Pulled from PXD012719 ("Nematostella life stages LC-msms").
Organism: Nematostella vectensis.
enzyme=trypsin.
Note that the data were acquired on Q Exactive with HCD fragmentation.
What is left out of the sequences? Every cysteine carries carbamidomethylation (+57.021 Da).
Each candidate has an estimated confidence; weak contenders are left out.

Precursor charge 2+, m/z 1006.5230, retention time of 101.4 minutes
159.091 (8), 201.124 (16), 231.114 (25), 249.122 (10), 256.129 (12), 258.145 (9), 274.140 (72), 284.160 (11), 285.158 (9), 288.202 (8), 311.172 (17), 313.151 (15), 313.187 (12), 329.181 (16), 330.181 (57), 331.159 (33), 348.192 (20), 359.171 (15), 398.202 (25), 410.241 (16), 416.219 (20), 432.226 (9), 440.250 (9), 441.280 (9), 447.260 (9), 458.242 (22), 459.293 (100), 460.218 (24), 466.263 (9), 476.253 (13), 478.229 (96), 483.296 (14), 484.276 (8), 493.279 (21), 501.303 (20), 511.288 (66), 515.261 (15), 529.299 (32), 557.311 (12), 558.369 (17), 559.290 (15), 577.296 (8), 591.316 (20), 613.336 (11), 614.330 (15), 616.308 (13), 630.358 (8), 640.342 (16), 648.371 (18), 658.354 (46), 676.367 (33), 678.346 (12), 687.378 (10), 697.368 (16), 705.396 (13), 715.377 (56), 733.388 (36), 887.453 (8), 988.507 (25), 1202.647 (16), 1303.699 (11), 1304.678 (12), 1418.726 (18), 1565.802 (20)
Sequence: FTVVFDTGSSNLWVPSKK, 90%
PTMs: none; Monoisotopic mass: 2011.0415 Da; Precursor error: -5.0 ppm; Explained intensity: 24%; Neutral mass: 2011.031 Da
Interpreted peaks:
m/z 159.091: imm W
m/z 231.114: b2-H2O
m/z 249.122: b2
m/z 284.160: internal VPS
m/z 313.187: internal PSK
m/z 330.181: b3-H2O
m/z 348.192: b3
m/z 441.280: y4-H2O
m/z 447.260: b4
m/z 459.293: y4
m/z 1202.647: y11
m/z 1303.699: y12
m/z 1418.726: y13
m/z 1565.802: y14